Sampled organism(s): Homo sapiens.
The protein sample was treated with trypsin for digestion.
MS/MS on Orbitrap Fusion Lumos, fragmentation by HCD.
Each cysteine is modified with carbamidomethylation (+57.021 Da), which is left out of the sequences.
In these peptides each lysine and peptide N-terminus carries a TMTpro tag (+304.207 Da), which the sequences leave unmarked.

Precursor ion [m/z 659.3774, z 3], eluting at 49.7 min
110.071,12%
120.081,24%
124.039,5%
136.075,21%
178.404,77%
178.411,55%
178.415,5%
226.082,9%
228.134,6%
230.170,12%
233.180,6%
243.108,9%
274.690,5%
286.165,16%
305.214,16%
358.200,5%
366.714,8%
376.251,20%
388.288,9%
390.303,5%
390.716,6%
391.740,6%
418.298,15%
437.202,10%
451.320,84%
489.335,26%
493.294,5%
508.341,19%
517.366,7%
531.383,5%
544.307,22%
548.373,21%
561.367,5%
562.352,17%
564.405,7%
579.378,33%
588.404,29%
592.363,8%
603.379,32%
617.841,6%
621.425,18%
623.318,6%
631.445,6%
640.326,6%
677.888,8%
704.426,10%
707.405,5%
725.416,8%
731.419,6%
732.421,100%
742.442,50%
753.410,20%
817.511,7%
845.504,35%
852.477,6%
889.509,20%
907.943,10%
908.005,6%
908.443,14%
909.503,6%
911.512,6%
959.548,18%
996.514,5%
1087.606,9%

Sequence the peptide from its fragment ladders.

With a charge of 3+, the precursor at m/z 659.3774 amounts to 1975.110 Da as a neutral molecule.

From a start of water plus a proton (19.018), the y ions read from the C-terminal end:
y1 451.320: +432.302 = K(+304.21)
y2 579.378: +128.058 = Q
y3 742.442: +163.064 = Y
y4 889.509: +147.067 = F
How far from the last y ion to MH+? 1086.61 = a gap, left open

From a start of one proton (1.007), the b ions read from the N-terminal end:
b1 376.251: +375.244 = A with the terminal +304.21
b2 489.335: +113.084 = L/I
b3 603.379: +114.044 = N
b4 732.421: +129.042 = E
b5 845.504: +113.083 = L/I
b6 959.548: +114.044 = N
b7 1087.606: +128.058 = Q

The matching peptide is ALNEINQFYQK; 1975.102 Da is its calculated mass. The steps do not tell L from I, so the letters chosen there are not shown by the ladders.

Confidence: 0.99
Peak annotations: b4 = 732.421, y1 = 451.320, y3 = 742.442, b5 = 845.504, y2 = 579.378, b3 = 603.379, b2 = 489.335, imm. F = 120.081, imm. Y = 136.075, b1 = 376.251, y4 = 889.509, b6 = 959.548, y2-NH3 = 562.352, whole tag = 305.214, a4 = 704.426, b7 = 1087.606, internal-NQ = 243.108, y3-NH3 = 725.416, a5 = 817.511, internal-LN = 228.134, y2-H2O = 561.367